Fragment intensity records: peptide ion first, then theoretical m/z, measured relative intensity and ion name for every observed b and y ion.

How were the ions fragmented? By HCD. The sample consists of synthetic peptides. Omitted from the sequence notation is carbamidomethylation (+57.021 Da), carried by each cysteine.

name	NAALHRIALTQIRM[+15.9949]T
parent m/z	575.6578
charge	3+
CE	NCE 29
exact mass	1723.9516
         m/z    Intensity   assignment
--------------------------------------
     186.087          420          b2+
     257.124          310          b3+
     267.101           10          y2+
     332.188           70         b6++
     370.208           40          b4+
     383.200           50         y6++
     388.730           70         b7++
     423.202           60          y3+
     424.248          220         b8++
     480.791          110         b9++
     507.267           30          b5+
     531.314           40        b10++
     536.286          120          y4+
     595.344           40        b11++
     609.853          150        y10++
     663.369           30          b6+
     664.345          110          y5+
     678.382          639        y11++
     729.936           20        b13++
     734.924          709        y12++
     765.392          190          y6+
     770.443          999        y13++
     776.453           30          b7+
     805.962          130        y14++
     847.490           20          b8+
     878.476          100          y7+
     949.514           50          y8+
     960.574           20          b9+
    1062.598           30          y9+

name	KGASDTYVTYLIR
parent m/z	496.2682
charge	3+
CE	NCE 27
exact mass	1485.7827
         m/z    Intensity   assignment
--------------------------------------
     175.119           50          y1+
     282.679           40         y4++
     288.203          120          y2+
     333.203           60         y5++
     362.169           20         b7++
     382.737           20         y6++
     401.287          330          y3+
     411.703           10         b8++
     459.220           60          b5+
     462.227           80         b9++
     560.267          340          b6+
     564.350          480          y4+
     665.398          999          y5+
     723.331          779          b7+
     764.466          220          y6+
     822.399          220          b8+
     923.447           60          b9+
     927.530           20          y7+
    1086.510           20         b10+

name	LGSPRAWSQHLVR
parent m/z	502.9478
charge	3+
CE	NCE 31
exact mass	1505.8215
         m/z    Intensity   assignment
--------------------------------------
     171.113          120          b2+
     175.119           70          y1+
     258.145           20          b3+
     262.669           80         y4++
     274.187           40          y2+
     370.214           20         y6++
     387.271          120          y3+
     524.330          160          y4+
     560.786           50        b10++
     617.328           50        b11++
     625.349          190        y10++
     652.389           30          y5+
     668.865          240        y11++
     697.376          999        y12++
     739.421           40          y6+
     768.415           20          b7+
     855.447           30          b8+
     983.506           70          b9+

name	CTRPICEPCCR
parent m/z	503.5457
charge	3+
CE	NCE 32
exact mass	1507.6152
         m/z    Intensity   assignment
--------------------------------------
     175.119           80          y1+
     209.597           10         b3++
     258.123           30         b4++
     262.086           50          b2+
     296.620          300         y4++
     314.665           50         b5++
     335.150           60          y2+
     394.681          110         b6++
     418.187           90          b3+
     459.202           20         b7++
     495.180          150          y3+
     515.240           20          b4+
     592.233          999          y4+
     624.276           90         y9++
     628.324          300          b5+
     674.800           80        y10++
     721.276          120          y5+
     788.354          120          b6+
     881.306           80          y6+
     917.397          100          b7+
    1091.443           10          y8+

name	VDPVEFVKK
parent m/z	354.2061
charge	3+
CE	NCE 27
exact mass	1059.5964
         m/z    Intensity   assignment
--------------------------------------
     147.113          390          y1+
     215.103          350          b2+
     275.208          180          y2+
     312.155           60          b3+
     374.276           70          y3+
     375.231           90         y6++
     423.758          999         y7++
     481.271          160         y8++
     521.345          200          y4+
     650.387          599          y5+
     749.456          410          y6+

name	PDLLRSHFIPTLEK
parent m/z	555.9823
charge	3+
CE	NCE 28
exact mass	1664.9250
         m/z    Intensity   assignment
--------------------------------------
     147.113          280          y1+
     213.087          240          b2+
     276.155           90          y2+
     294.174          130         y5++
     326.171           60          b3+
     341.698           10         b6++
     350.716           10         y6++
     389.239           60          y3+
     410.227          390         b7++
     439.255           40          b4+
     483.761          919         b8++
     490.287           40          y4+
     492.779           20         y8++
     536.295           20         y9++
     540.303          559         b9++
     587.340          999          y5+
     588.830           20        b10++
     595.356           20          b5+
     614.346           70        y10++
     639.354          110        b11++
     670.888          190        y11++
     695.896           70        b12++
     700.424          190          y6+
     727.430          549        y12++
     760.417          170        b13++
     784.943          729        y13++
     819.447          190          b7+
     847.492          130          y7+
     966.516           80          b8+
    1079.600          160          b9+

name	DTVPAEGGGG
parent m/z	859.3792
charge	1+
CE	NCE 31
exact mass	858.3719
         m/z    Intensity   assignment
--------------------------------------
     133.061           20          y2+
     190.082           20          y3+
     217.082           20          b2+
     247.104           10          y4+
     316.150           30          b3+
     376.146           80          y5+
     447.183           40          y6+
     544.236          999          y7+
     613.283           10          b6+
     643.305           40          y8+

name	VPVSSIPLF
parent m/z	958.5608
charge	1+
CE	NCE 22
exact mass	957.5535
         m/z    Intensity   assignment
--------------------------------------
     296.197           20          b3+
     376.223          190          y3+
     383.229           30          b4+
     470.261           60          b5+
     489.307           30          y4+
     583.345          999          b6+
     663.371           20          y6+
     680.398           20          b7+
     793.482          100          b8+
     859.492           20          y8+

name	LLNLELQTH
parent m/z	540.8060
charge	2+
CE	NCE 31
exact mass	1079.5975
         m/z    Intensity   assignment
--------------------------------------
     156.077          360          y1+
     227.175          539          b2+
     257.124          270          y2+
     341.218          410          b3+
     370.701           10         y6++
     385.183          170          y3+
     427.722           20         y7++
     454.302           30          b4+
     484.264           50         y8++
     498.267          360          y4+
     583.345           30          b5+
     627.310          519          y5+
     740.394          310          y6+
     854.437          999          y7+
     967.521          130          y8+

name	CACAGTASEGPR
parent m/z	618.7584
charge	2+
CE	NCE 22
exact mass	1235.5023
         m/z    Intensity   assignment
--------------------------------------
     232.075          599          b2+
     272.172           50          y2+
     329.193          190          y3+
     392.106          599          b3+
     458.236           70          y4+
     463.143          380          b4+
     503.225          440        y10++
     520.164          120          b5+
     545.268          250          y5+
     616.305          340          y6+
     621.212           90          b6+
     692.249           60          b7+
     717.353          240          y7+
     774.374          999          y8+
     845.411          719          y9+
     908.324           70          b9+
    1005.442          869         y10+
    1076.479           50         y11+